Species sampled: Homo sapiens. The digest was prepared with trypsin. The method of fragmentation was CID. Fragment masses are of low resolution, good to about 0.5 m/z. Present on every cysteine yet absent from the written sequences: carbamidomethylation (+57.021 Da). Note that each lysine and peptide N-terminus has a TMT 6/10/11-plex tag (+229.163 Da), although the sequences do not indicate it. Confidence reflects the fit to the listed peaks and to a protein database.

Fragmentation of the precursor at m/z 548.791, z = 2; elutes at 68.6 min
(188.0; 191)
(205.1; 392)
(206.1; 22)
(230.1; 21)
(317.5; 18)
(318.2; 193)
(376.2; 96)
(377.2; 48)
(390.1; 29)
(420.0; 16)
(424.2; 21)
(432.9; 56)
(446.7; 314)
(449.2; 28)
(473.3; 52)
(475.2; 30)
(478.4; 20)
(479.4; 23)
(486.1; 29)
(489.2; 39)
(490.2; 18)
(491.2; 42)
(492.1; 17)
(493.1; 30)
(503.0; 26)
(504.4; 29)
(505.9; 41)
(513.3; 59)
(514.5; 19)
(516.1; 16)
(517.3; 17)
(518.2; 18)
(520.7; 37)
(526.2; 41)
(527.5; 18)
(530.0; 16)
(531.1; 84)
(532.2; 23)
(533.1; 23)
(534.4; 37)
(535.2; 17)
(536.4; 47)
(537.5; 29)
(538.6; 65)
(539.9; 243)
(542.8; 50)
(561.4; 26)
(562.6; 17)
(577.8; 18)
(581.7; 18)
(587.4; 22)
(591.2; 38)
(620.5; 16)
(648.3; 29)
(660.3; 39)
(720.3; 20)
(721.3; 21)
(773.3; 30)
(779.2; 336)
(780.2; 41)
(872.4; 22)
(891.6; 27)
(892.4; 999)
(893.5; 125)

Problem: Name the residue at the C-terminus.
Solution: Residue: tryptophan (W).

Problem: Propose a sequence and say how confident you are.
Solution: M[Oxidation]TLGMIW (confidence 0.99)

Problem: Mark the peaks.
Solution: 188.0 y1-17, 205.1 y1, 318.2 y2, 449.2 y3, 539.9 prec-18^2+, 591.2 b3, 648.3 b4, 720.3 y6, 779.2 b5, 780.2 b5 13C, 892.4 b6, 893.5 b6 13C

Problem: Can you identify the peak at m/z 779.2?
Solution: That's b5 at m/z 779.2, in other words the first 5 residues (MTLGM), charge 1+.

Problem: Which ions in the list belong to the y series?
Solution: y1, y2, y3 and y6.

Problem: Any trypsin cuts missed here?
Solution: No site was missed.